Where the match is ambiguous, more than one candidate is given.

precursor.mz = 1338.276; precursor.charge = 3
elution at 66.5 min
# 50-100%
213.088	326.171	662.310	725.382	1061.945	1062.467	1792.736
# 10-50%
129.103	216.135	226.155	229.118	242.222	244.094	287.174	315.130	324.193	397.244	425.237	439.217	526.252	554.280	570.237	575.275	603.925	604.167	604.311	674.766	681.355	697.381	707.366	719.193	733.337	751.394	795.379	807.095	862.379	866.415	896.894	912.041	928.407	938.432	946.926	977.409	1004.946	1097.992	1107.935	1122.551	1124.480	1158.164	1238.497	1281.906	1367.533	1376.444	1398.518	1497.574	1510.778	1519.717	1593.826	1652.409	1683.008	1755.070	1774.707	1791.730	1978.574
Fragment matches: y3-H2O = 315.13, b3 = 324.19, internal PDL = 326.17, internal VPDL = 425.24, b4 = 439.22, b5 = 526.25, internal PDLVE = 554.28, internal PEDID = 570.24, y5 = 575.28, y6 = 662.31, a7 = 697.38, b7-H2O = 707.37, b7 = 725.38, y7 = 733.34, b14-H2O(2+) = 751.39, y8 = 862.38, b17-NH3(2+) = 938.43, b17(2+) = 946.93, y9 = 977.41, y10 = 1124.48, y22-H2O(2+) = 1238.50
Candidate peptides:
1. [Gln->pyro-Glu]-QVLDSKAPKPEDIDEEDDDVPDLVENFDEASKNEAN (confidence 90%)
PTMs: cyclisation to pyroglutamate on the N-terminus
Chemical formula: C169H258N42O71
Calculated mass: 4011.7869 Da
Explained intensity: 39%
Protein: Transcription factor BTF3 homolog 4 (BTF3L4, Q96K17)
Residues: 123-158
Measured neutral mass: 4011.806 Da
Residues whose order the peaks leave open: Q1-L3, K6-A7, P8-D17, D18-N26, K32-N36

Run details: The sample was taken from Homo sapiens. Conditions of this sample: clinical group: histologically normal; time: fetal; material: liver; extract: basic reversed-phase peptide fractionation; method: basic reversed-phase fractionation, LTQ Orbitrap Elite; fraction: 06. Tandem mass spectra were obtained by HCD.